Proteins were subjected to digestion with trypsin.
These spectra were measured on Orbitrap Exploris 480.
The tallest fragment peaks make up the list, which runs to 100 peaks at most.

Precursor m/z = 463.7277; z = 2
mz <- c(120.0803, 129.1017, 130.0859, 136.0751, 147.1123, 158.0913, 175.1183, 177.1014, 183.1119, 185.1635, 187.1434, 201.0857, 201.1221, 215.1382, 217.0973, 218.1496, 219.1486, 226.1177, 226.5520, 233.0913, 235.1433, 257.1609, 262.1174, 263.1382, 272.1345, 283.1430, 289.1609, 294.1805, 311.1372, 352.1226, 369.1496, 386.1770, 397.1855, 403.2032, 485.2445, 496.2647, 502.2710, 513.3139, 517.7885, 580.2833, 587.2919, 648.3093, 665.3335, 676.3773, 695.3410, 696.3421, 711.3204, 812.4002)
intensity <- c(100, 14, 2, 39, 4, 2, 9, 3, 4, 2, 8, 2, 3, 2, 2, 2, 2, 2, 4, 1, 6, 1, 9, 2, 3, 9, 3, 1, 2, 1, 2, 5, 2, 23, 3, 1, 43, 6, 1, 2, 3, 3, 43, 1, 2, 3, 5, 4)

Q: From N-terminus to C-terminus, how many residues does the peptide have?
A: Residues: 8.

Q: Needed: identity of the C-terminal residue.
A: Arginine, i.e. R.

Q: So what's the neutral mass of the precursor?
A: Subtract 1.00728 from the m/z and multiply the result by 2: 925.441 Da.

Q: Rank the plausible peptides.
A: GGFYVNNR
How sure: near certain, 99%
Runners-up: none found

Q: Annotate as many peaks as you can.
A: 175.1183: y1 | 289.1609: y2 | 403.2032: y3 | 502.2710: y4 | 665.3335: y5 | 812.4002: y6 | 262.1174: b3 | 158.0913: y1-NH3 | 272.1345: y2-NH3 | 386.1770: y3-NH3 | 485.2445: y4-NH3 | 648.3093: y5-NH3 | 235.1433: YV-CO internal | 263.1382: YV internal | 283.1430: FY-CO internal | 311.1372: FY internal | 120.0803: Imm-F | 136.0751: Imm-Y

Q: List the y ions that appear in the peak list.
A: y1, y2, y3, y4, y5 and y6.

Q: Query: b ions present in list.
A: b3.

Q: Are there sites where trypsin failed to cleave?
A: No, none.

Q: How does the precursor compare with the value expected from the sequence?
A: The theoretical m/z is 463.7276, which gives an error of +0.3 ppm.